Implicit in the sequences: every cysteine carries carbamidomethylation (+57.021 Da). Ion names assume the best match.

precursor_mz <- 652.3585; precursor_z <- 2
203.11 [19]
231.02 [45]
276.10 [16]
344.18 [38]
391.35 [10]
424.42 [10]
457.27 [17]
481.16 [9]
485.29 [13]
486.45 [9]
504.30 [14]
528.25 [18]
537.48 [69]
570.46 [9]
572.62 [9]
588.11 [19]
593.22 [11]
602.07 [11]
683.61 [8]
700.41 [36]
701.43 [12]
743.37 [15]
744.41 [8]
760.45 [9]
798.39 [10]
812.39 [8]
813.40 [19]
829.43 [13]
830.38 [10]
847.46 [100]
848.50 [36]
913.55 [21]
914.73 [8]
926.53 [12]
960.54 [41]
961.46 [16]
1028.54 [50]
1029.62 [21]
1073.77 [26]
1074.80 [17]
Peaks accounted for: 203.11 is a2 | 231.02 is b2 | 276.10 is y2 | 344.18 is b3 | 424.42 is y7 2+ | 457.27 is b4 | 504.30 is y4 | 537.48 is y9 2+ | 602.07 is y10 2+ | 743.37 is y6-NH3 | 744.41 is y6-NH3 isotope | 760.45 is y6 | 829.43 is y7-H2O | 847.46 is y7 | 848.50 is y7 isotope | 913.55 is b8 | 914.73 is b8 isotope | 960.54 is y8 | 961.46 is y8 isotope | 1028.54 is b9 | 1029.62 is b9 isotope | 1073.77 is y9 | 1074.80 is y9 isotope
Sequences that fit:
- TELLSQKLDKE, probability 99%
PTMs: none | Theoretical neutral mass: 1302.7031 Da | Mass error: -0.5 ppm | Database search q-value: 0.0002 | Source protein: Aspartate aminotransferase, mitochondrial (SPBC725.01, O94320) | Location: 92-102 | Neutral mass: 1302.702 Da | Residues the ladder does not order: Q6-K7, K10-E11

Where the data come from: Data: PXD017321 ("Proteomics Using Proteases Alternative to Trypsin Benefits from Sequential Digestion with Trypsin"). The origin of the sample is Schizosaccharomyces pombe OY26. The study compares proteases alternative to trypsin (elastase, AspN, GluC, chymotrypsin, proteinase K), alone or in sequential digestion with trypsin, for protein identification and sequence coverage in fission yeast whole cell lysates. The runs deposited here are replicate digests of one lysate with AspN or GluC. Peptides were generated by digestion with Glu-C. Instrument: LTQ Orbitrap Elite; fragmentation: CID. Fragment m/z values are accurate only to about 0.5.